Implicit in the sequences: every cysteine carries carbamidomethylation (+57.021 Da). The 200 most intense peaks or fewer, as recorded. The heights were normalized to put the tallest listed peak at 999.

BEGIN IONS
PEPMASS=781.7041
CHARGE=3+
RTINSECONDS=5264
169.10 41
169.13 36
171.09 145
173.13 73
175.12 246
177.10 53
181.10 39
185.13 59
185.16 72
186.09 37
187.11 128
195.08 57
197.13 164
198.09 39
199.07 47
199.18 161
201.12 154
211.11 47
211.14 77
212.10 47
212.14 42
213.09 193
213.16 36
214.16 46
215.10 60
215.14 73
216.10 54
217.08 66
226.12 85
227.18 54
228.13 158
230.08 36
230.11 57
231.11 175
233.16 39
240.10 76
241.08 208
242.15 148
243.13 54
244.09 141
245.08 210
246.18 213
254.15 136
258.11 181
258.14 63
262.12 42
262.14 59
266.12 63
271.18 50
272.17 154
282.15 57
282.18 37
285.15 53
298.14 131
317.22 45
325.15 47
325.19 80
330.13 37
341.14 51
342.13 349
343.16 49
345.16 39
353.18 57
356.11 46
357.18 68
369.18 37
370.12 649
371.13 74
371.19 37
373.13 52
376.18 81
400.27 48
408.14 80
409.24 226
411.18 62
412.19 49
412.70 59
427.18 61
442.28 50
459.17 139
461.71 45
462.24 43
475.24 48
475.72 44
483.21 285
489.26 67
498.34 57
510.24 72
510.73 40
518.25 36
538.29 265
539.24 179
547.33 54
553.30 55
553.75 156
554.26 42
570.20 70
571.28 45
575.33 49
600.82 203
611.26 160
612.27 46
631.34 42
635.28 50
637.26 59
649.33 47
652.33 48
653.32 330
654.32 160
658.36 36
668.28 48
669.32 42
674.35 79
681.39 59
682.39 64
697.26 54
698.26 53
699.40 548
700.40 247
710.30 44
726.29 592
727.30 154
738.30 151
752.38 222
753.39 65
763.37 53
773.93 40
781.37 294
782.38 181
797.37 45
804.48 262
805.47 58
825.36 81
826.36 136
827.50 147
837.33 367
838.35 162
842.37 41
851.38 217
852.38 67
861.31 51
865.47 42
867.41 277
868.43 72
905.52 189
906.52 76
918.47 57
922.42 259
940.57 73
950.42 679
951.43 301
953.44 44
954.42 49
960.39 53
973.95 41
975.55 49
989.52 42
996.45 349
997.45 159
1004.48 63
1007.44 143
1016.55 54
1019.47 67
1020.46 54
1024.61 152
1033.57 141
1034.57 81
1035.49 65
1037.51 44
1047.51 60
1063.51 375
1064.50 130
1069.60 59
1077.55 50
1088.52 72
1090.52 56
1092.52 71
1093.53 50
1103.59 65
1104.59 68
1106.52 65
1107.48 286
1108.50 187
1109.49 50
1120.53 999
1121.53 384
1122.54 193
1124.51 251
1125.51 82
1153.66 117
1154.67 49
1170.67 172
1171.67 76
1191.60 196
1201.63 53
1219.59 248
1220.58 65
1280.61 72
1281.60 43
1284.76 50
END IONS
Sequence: SDYDREALLGVQEDVDEYVK
Conf.: very high, 99%
Mods: none
Chemical formula: C101H155N25O39
Explained intensity: 33%
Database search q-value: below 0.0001
Organism: Homo sapiens
Observed mass: 2342.090 Da
Residues whose order the peaks leave open: S1-R5, E6-A7, V19-K20
Explained peaks: 246.18 y2 | 285.15 internal-GVQ | 330.13 internal-DVD | 373.13 internal-QED | 408.14 internal-DEY | 409.24 y3 | 459.17 internal-EDVD | 538.29 y4 | 553.75 y9-H2O 2+ | 554.26 y9-H2O 2+ isotope | 637.26 b5 | 653.32 y5 | 654.32 y5 isotope | 752.38 y6 | 753.39 y6 isotope | 837.33 b7 | 867.41 y7 | 922.42 a8 | 950.42 b8 | 951.43 b8 isotope | 996.45 y8 | 997.45 y8 isotope | 1063.51 b9 | 1064.50 b9 isotope | 1107.48 y9-NH3 | 1120.53 b10 | 1121.53 b10 isotope | 1122.54 b10 2nd isotope | 1124.51 y9 | 1125.51 y9 isotope | 1191.60 a11 | 1219.59 b11

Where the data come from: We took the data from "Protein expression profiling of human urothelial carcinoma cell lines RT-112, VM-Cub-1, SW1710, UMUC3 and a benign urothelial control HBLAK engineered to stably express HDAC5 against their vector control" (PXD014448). The sample was obtained from Homo sapiens. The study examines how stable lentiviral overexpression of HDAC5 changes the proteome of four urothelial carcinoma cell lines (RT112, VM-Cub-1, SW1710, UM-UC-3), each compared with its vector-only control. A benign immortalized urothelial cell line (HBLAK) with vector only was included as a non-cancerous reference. Experimental condition: strain: RT-112; material: cultured cells; genotype: HDAC5 overexpression (lentiviral); health: urothelial carcinoma; medium: DMEM GlutaMAX with 10% fetal calf serum. The protease here was trypsin. These are HCD spectra acquired on Q Exactive.